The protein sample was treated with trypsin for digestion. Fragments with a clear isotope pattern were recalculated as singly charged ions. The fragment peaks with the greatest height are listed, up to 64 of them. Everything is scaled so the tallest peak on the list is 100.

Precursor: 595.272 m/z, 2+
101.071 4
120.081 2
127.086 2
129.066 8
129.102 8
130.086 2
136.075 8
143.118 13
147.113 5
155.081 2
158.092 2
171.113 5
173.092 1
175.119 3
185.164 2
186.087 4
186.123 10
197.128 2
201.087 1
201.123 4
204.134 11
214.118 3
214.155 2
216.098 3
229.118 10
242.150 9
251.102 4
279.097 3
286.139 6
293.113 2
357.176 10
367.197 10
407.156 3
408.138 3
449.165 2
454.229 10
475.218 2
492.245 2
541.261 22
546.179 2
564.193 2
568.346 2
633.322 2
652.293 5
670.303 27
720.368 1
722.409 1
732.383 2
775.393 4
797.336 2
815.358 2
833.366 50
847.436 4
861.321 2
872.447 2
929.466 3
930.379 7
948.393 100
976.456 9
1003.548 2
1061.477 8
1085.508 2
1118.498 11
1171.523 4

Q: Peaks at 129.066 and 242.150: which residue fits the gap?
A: The gap is 113.084, which matches leucine or isoleucine (L/I), residue mass 113.084.

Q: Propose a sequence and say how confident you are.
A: AGIDYESSYGK
Estimated probability: 0.99

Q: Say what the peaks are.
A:
mz,ion
101.071,a2
129.066,b2
129.102,y1-H2O
130.086,y1-NH3
136.075,immonium Y
143.118,internal GI-CO
147.113,y1
171.113,internal GI
186.123,y2-H2O
201.123,internal ID-CO
204.134,y2
214.155,a3
229.118,internal ID
242.150,b3
251.102,internal SY
279.097,internal DY
286.139,internal GID
293.113,internal YE
357.176,b4
367.197,y3
408.138,internal DYE
454.229,y4
541.261,y5
652.293,y6-H2O
670.303,y6
815.358,y7-H2O
833.366,y7
930.379,y8-H2O
948.393,y8
1061.477,y9
1118.498,y10

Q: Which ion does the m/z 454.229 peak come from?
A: m/z 454.229 corresponds to y4, i.e. the last 4 residues (SYGK), charge 1+.